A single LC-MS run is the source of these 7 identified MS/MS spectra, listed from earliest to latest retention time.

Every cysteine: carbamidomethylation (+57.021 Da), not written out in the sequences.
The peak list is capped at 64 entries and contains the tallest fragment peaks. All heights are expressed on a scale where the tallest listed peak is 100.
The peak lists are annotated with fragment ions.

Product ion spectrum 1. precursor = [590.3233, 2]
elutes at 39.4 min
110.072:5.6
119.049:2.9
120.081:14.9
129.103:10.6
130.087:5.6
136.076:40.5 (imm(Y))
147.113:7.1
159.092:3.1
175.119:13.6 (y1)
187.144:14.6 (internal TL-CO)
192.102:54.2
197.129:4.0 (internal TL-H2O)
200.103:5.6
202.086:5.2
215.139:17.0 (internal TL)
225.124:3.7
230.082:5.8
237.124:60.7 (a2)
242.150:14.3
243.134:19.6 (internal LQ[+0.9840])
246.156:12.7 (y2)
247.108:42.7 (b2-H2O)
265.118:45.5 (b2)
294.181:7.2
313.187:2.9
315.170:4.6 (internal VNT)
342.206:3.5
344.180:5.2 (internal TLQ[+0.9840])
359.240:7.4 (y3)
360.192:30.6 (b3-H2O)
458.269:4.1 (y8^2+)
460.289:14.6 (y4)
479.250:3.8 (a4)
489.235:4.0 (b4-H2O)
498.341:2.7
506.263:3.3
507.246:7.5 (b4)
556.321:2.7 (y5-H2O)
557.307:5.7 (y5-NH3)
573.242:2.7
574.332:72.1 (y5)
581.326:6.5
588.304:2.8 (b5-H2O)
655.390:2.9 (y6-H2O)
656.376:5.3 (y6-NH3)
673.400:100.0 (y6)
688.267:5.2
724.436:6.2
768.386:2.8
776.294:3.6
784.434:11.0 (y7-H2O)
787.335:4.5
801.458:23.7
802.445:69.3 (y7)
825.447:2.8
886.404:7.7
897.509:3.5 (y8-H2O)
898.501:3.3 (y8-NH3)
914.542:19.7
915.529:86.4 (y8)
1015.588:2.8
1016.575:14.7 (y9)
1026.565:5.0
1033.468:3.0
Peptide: YTLQ[+0.9840]VNTIAR
Est. probability: 99%
PTMs: deamidation on Q4
Precursor error: +2.1 ppm
Explained intensity: 74%
Bonds covered: 9 of 9
Measured neutral mass: 1178.632 Da
Stretches of unproven order: none

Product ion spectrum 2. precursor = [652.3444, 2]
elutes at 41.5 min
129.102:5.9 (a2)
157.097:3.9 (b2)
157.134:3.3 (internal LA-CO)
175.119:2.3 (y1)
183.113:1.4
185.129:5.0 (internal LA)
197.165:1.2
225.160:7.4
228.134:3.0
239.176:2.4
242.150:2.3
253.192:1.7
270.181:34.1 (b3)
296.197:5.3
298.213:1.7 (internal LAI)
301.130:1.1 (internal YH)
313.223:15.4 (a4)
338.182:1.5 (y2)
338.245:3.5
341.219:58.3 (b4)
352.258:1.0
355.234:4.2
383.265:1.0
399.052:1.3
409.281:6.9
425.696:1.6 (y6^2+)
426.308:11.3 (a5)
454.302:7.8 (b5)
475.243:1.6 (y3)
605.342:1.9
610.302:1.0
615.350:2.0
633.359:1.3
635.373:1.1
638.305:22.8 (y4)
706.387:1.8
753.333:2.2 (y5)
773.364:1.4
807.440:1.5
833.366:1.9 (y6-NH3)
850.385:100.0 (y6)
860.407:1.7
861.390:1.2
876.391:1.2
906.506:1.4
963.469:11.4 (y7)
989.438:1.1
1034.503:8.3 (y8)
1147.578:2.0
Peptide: GVLAIPN[+0.9840]YHYR
Est. probability: 99%
PTMs: deamidation on N7
Precursor error: +1.7 ppm
Explained intensity: 83%
Bonds covered: 9 of 10
Measured neutral mass: 1302.674 Da
Stretches of unproven order: G1-V2

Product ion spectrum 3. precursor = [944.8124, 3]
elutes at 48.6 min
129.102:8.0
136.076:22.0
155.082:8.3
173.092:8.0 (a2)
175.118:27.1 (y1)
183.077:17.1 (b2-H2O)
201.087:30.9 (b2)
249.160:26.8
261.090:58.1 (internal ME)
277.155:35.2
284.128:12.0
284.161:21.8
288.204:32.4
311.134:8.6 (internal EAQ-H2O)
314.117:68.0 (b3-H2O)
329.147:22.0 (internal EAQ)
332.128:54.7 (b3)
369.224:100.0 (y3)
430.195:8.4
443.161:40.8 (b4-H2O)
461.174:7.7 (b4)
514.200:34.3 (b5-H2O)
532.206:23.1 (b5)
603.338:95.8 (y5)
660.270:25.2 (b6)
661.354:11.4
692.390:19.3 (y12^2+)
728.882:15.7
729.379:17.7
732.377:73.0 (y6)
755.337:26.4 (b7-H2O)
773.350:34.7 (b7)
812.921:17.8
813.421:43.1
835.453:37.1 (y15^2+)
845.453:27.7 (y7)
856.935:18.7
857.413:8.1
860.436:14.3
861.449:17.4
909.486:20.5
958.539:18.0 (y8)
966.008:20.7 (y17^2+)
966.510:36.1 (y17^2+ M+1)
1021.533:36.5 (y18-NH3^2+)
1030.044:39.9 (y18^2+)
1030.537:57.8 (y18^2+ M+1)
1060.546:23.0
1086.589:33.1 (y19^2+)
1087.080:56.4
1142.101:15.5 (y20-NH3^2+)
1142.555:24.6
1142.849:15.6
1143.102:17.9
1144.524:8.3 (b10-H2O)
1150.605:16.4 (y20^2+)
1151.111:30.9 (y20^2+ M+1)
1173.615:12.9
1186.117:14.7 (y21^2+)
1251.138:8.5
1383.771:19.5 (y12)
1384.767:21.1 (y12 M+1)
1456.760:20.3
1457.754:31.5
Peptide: EAMEAQIQNFGQTPSQLLIEPHPPR via the M+1 peak
Est. probability: 90%
PTMs: none
Explained intensity: 68%
Bonds covered: 15 of 24
Measured neutral mass: 2831.415 Da (M+1 peak)
Stretches of unproven order: E1-A2, N9-F10, G11-T13, P14-L17, P21-H22

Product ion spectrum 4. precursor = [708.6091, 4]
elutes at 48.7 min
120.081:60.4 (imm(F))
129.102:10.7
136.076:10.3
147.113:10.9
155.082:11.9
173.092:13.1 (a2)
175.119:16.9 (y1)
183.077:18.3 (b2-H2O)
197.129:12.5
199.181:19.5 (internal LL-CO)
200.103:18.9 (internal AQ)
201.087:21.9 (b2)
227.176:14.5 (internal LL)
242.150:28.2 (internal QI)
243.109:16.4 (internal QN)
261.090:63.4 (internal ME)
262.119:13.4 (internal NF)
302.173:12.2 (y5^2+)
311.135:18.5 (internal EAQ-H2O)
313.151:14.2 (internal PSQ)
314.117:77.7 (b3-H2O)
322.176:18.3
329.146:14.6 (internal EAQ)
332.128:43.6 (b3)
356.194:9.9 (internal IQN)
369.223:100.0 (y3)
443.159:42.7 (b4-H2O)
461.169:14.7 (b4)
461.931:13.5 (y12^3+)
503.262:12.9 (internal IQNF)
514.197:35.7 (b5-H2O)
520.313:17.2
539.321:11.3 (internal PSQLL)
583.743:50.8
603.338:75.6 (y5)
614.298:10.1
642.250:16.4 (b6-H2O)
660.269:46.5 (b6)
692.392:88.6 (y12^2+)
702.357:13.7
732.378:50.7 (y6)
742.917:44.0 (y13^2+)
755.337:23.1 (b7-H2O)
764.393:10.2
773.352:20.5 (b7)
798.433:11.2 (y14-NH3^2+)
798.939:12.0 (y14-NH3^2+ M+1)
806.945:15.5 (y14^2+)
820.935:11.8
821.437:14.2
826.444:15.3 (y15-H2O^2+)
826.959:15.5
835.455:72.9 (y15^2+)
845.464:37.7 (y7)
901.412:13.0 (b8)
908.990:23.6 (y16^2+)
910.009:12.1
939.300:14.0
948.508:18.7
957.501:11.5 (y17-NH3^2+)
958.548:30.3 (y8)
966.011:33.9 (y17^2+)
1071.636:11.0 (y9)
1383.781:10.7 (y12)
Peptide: EAMEAQIQNFGQTPSQLLIEPHPPR
Est. probability: 99%
PTMs: none
Precursor error: +0.0 ppm
Explained intensity: 84%
Bonds covered: 18 of 24
Measured neutral mass: 2830.407 Da
Stretches of unproven order: E1-A2, A5-Q6, P14-Q16, P21-H22

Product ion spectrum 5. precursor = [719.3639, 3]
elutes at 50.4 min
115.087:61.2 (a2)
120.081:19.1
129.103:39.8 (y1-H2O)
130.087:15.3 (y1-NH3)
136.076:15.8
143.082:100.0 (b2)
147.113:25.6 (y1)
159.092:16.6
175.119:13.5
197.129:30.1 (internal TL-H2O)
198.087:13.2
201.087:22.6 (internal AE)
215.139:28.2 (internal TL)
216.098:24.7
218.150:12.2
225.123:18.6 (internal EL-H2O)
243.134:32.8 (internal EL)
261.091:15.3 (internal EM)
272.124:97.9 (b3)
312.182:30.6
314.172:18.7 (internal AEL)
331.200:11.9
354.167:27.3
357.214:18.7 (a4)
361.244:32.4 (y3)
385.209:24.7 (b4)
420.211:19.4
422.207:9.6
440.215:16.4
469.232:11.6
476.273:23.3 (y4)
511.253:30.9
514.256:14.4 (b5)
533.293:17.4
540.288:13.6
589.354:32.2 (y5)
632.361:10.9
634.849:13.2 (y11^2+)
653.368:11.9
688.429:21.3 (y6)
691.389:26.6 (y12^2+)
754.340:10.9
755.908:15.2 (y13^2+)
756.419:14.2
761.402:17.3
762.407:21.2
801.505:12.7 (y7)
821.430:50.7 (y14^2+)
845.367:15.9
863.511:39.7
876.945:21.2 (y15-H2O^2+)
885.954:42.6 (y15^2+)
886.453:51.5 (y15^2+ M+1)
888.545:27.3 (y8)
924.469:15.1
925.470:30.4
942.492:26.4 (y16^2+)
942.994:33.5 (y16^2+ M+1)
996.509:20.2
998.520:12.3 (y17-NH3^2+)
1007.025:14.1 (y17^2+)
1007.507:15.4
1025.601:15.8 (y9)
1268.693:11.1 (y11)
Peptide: AAELEMELNEHSLVIDTLK via the M+1 peak
Est. probability: 90%
PTMs: none
Explained intensity: 67%
Bonds covered: 15 of 18
Measured neutral mass: 2155.070 Da (M+1 peak)
Stretches of unproven order: N9-E10, T17-L18

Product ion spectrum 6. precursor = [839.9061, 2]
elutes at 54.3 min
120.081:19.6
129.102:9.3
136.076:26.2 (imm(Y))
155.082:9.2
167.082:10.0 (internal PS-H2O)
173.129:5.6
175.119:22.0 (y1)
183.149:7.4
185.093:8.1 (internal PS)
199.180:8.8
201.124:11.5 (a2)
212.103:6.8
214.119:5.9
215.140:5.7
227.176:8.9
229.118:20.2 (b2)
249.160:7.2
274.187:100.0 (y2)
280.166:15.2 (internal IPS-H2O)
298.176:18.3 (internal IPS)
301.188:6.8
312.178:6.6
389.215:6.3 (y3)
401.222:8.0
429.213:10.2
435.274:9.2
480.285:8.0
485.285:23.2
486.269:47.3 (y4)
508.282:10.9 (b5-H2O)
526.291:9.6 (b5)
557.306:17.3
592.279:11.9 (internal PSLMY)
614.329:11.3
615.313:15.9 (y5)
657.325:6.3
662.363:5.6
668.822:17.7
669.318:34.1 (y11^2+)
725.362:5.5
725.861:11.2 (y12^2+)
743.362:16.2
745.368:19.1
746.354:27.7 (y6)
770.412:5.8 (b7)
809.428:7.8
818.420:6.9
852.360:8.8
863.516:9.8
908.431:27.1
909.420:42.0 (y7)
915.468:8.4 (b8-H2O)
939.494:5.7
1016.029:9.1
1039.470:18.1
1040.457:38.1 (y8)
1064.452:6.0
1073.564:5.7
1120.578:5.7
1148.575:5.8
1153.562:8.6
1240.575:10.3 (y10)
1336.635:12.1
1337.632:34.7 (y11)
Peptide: IDIPSLMYMEPN[+0.9840]VR
Est. probability: 90%
PTMs: deamidation on N12
Precursor error: -7.7 ppm
Explained intensity: 58%
Bonds covered: 12 of 13
Measured neutral mass: 1677.798 Da
Stretches of unproven order: I1-D2

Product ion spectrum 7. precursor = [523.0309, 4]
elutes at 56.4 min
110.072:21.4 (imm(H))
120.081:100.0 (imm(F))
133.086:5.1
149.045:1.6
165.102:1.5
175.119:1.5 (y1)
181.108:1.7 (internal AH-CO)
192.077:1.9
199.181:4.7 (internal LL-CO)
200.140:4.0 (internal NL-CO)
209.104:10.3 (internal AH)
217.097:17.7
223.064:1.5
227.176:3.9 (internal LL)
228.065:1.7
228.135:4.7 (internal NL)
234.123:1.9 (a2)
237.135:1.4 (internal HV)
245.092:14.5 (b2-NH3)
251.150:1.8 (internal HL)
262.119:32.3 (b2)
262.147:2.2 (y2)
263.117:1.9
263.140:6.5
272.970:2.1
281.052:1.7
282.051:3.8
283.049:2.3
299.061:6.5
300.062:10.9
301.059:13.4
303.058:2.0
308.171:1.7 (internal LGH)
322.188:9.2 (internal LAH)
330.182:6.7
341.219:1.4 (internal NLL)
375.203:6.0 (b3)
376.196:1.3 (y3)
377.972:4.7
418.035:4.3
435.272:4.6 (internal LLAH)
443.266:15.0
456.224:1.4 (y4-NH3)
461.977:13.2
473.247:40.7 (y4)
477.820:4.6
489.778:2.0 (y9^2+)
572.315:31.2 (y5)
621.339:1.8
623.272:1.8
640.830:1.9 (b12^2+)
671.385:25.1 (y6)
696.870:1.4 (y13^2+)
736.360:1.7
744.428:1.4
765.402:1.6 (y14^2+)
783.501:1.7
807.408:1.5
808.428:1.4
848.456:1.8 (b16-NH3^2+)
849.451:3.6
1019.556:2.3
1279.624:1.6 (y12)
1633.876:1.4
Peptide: FNLLAHLADDLGHVVPNSR via the M+1 peak
Est. probability: 90%
PTMs: none
Explained intensity: 69%
Bonds covered: 13 of 18
Measured neutral mass: 2088.094 Da (M+1 peak)
Stretches of unproven order: F1-N2, L4-A5, A8-D10, L11-G12

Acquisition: The sample originates from Homo sapiens. Proteolysis was carried out with trypsin. Peptides were fragmented with HCD.